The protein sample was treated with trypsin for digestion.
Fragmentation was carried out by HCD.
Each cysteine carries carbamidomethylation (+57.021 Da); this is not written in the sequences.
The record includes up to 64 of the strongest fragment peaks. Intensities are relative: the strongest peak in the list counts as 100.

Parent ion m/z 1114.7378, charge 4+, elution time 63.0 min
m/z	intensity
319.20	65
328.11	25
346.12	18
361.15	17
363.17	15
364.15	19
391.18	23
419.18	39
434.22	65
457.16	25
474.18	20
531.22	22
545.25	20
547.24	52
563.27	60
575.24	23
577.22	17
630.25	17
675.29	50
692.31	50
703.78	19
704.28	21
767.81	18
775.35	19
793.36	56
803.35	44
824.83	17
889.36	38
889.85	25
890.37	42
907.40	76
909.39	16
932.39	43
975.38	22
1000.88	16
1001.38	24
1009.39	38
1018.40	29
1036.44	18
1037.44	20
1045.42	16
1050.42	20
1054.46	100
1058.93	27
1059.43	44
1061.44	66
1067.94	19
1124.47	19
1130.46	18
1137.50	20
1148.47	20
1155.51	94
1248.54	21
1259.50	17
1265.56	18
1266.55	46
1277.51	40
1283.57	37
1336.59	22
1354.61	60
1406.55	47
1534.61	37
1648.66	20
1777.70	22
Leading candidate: SGHHQQQEESEEQNEGNSVLSGFSSEFLAQTFNTEEDTAK
Posterior probability: 0.99
Modified residues: none; Calculated monoisotopic mass: 4454.9283 Da; Share of listed intensity explained: 86%; Cleavages seen: 25 of 39; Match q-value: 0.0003; Neutral mass: 4454.922 Da; Order not fixed by the main ion series: S1-H4, G16-S18, S21-L28, T38-K40
Fragment ions: 1054.46 is y9; 1155.51 is y10; 907.40 is y8; 1061.44 is b9; 319.20 is y3; 434.22 is y4; 563.27 is y5; 1354.61 is y12; 793.36 is y7; 547.24 is b5; 692.31 is y6; 675.29 is b6; 1406.55 is b12; 1266.55 is y11-NH3; 1059.43 is b19-NH3++; 803.35 is b7; 932.39 is b8; 890.37 is y8-NH3; 1277.51 is b11; 419.18 is b4; 1009.39 is b18-H2O++; 1283.57 is y11; 1534.61 is b13; 1018.40 is b18++; 1058.93 is b19-H2O++; 328.11 is internal EES-H2O; 391.18 is a4; 1777.70 is b15; 1336.59 is y12-H2O; 531.22 is b9++; 704.28 is b12++ isotope; 1648.66 is b14; 474.18 is internal QEES; 1037.44 is y9-NH3; 545.25 is y5-H2O; 1137.50 is y10-H2O; 1148.47 is b10; 1067.94 is b19++; 703.78 is b12++; 775.35 is y7-H2O; 364.15 is internal SEF; 1124.47 is b20++; 346.12 is internal EES; 1130.46 is b10-H2O; 767.81 is b13++; 1265.56 is y11-H2O; 630.25 is b11-H2O++; 1259.50 is b11-H2O; 824.83 is b14++; 363.17 is internal TFN